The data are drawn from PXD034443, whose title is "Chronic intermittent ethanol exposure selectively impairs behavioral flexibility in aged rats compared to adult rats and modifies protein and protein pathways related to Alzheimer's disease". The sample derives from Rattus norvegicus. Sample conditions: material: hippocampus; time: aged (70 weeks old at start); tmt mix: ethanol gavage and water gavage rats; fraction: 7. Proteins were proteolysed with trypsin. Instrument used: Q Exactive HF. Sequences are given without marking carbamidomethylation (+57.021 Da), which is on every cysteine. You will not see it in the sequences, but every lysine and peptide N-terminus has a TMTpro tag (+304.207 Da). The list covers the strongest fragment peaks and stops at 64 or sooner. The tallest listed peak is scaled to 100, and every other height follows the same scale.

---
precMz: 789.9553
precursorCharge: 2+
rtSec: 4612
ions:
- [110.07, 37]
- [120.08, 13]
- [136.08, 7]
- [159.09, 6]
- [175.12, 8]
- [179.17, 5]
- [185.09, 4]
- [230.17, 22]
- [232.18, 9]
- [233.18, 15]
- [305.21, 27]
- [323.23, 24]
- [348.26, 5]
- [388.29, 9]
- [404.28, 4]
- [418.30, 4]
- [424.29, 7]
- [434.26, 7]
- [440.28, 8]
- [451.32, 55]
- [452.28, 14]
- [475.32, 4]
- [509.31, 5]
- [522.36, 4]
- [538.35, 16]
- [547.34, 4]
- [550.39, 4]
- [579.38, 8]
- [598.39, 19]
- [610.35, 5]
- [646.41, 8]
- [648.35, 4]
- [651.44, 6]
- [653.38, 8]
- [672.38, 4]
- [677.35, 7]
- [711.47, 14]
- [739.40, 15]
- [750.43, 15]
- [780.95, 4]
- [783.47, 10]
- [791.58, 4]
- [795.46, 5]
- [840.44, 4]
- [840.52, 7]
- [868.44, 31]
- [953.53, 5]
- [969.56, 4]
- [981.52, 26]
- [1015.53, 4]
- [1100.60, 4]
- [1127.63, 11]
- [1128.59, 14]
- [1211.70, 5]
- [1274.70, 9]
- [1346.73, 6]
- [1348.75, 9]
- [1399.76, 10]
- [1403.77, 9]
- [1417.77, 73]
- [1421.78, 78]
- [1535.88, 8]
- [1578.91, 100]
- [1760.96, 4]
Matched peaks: F immonium = 120.08 | whole tag = 305.21 | a1 = 424.29 | y1 = 451.32 | b1 = 452.28 | b2 = 509.31 | y2 = 598.39 | b3 = 610.35 | y3 = 711.47 | b4 = 739.40 | precursor-H2O++ = 780.95 | a5 = 840.44 | y4 = 840.52 | b5 = 868.44 | a6 = 953.53 | y5 = 969.56 | b6 = 981.52 | a7 = 1100.60 | y7 = 1127.63 | b7 = 1128.59 | precursor = 1578.91
Suggested sequence: FGTEELFK - 0.99
PTMs: only the fixed ones; Molecular formula: C62[13C]14H117N11[15N]4O20; Monoisotopic mass: 1577.8950 Da; Share of listed intensity explained: 44%; Bond coverage: 7 of 7; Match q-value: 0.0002